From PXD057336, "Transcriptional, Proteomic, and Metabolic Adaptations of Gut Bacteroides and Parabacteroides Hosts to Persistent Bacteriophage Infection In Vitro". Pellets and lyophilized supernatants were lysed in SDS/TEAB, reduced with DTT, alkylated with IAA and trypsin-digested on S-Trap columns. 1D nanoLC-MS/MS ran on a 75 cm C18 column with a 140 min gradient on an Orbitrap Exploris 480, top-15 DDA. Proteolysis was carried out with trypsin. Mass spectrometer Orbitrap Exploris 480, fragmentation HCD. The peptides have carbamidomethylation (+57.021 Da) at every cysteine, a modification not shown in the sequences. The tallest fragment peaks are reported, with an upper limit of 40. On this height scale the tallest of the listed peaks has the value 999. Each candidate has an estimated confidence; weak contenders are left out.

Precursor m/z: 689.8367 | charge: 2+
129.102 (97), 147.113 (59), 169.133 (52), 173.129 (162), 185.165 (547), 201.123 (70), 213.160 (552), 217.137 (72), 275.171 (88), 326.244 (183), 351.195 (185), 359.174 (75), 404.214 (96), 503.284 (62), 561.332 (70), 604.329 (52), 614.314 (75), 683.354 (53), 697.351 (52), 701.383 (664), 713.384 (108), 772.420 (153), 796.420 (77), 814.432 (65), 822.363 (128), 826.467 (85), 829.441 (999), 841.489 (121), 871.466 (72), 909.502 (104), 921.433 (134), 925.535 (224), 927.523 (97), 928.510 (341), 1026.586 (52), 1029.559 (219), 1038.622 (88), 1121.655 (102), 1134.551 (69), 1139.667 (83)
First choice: LMNVVGDSIDGMK
Assignment confidence: strong
Mods: none
Elemental formula: C57H99N15O20S2
Intensity explained: 10%
Bond coverage: 5 of 12
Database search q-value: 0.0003
Explained peaks: y1-18 at 129.102; y1 at 147.113; a2 at 217.137; b3 at 359.174; y8 at 822.363; y9 at 921.433; y11 at 1134.551
Likely also present: VLLVDKEGAITVGAPTVEGAK/3 at m/z 689.73, with b2 at 213.160; y3 at 275.171; b3 at 326.244; y4 at 404.214; y5 at 503.284; y6 at 604.329; y7 at 701.383; y8 at 772.420; y9 at 829.441; b9 at 925.535; y10 at 928.510; y11 at 1029.559; b10 at 1038.622; b11 at 1139.667